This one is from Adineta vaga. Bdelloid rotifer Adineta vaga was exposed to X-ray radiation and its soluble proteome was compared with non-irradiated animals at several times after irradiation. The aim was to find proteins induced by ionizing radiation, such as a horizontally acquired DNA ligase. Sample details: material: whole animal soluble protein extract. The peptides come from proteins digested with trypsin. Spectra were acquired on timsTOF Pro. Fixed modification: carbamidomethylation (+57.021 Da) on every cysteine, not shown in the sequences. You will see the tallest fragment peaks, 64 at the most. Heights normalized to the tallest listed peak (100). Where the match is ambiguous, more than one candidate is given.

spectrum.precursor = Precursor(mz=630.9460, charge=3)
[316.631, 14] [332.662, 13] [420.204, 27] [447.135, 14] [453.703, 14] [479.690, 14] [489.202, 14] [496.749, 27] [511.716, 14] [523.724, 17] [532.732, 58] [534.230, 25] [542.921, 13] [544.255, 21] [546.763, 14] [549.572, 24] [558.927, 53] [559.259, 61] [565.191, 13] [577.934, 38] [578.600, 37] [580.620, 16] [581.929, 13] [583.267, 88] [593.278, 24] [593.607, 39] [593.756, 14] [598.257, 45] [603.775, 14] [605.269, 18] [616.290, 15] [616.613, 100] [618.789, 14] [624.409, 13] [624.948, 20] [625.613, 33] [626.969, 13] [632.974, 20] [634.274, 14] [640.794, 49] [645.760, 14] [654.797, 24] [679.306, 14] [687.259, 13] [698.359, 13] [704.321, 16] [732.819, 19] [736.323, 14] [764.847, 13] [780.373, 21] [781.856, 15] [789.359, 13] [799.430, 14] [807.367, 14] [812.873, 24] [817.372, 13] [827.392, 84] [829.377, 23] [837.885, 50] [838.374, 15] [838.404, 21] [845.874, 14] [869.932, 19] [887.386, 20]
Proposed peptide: DTPIGQVTVDMIYGGMR with a calcium ion in place of two protons (+37.947 Da); the site is not settled [0.40]
Interpreted peaks:
420.204 y4
583.267 y5
827.392 y7
732.819 y13(2+)
789.359 y14(2+)
837.885 y15(2+)
558.927 y15(3+)
829.377 y15-17(2+)
624.948 prec-18(3+)
559.259 y15(3+) isotope